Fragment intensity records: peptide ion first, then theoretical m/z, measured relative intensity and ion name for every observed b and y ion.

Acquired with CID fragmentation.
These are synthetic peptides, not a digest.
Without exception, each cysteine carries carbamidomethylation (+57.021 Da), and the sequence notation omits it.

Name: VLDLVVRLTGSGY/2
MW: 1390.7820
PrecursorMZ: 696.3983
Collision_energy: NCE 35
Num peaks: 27
213.160 1 b2
239.103 9 y2
326.135 6 y3
328.187 7 b3
383.156 30 y4
441.271 7 b4
484.204 14 y5
505.324 2 b9^2
533.835 3 b10^2
540.339 18 b5
577.351 7 b11^2
590.322 1 y11^2
597.288 19 y6
605.861 18 b12^2
639.408 11 b6
646.864 1 y12^2
753.389 21 y7
795.509 15 b7
852.457 32 y8
908.593 30 b8
951.526 11 y9
1009.640 100 b9
1064.610 3 y10
1066.662 19 b10
1153.694 10 b11
1179.637 8 y11
1210.715 4 b12

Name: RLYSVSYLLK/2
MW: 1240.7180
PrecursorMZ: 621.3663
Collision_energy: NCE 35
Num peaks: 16
260.197 22 y2
353.698 1 b6^2
373.281 11 y3
405.242 1 y7^2
433.256 3 b3
491.771 4 b8^2
520.288 3 b4
536.344 5 y4
706.388 15 b6
722.445 1 y6
809.477 4 y7
869.452 63 b7
972.540 2 y8
982.536 100 b8
1085.624 5 y9
1095.620 77 b9

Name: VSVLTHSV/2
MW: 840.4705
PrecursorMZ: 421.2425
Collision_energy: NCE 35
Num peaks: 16
187.108 40 b2
205.118 6 y2
286.176 11 b3
319.187 3 b6^2
328.192 21 y6^2
342.177 9 y3
362.703 14 b7^2
371.708 33 y7^2
399.260 23 b4
443.225 47 y4
500.308 3 b5
556.309 76 y5
637.367 9 b6
655.377 100 y6
724.399 11 b7
742.409 26 y7

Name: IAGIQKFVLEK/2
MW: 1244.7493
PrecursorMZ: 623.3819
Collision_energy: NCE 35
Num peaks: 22
185.128 4 b2
242.150 11 b3
276.155 7 y2
355.234 5 b4
389.239 14 y3
446.269 3 y7^2
483.293 4 b5
488.308 9 y4
502.811 5 y8^2
531.321 100 y9^2
566.840 76 y10^2
611.388 3 b6
635.376 15 y5
758.456 6 b7
763.471 24 y6
857.524 20 b8
891.530 43 y7
970.608 25 b9
1004.614 5 y8
1061.635 24 y9
1099.651 23 b10
1132.672 4 y10

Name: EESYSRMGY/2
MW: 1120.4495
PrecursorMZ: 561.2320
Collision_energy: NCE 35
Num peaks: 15
182.081 26 y1
239.103 36 y2
259.092 9 b2
370.143 31 y3
388.673 7 y6^2
432.189 28 y7^2
470.695 49 b8^2
526.244 42 y4
596.220 1 b5
613.276 100 y5
752.321 8 b6
776.340 16 y6
863.372 31 y7
883.361 6 b7
940.383 11 b8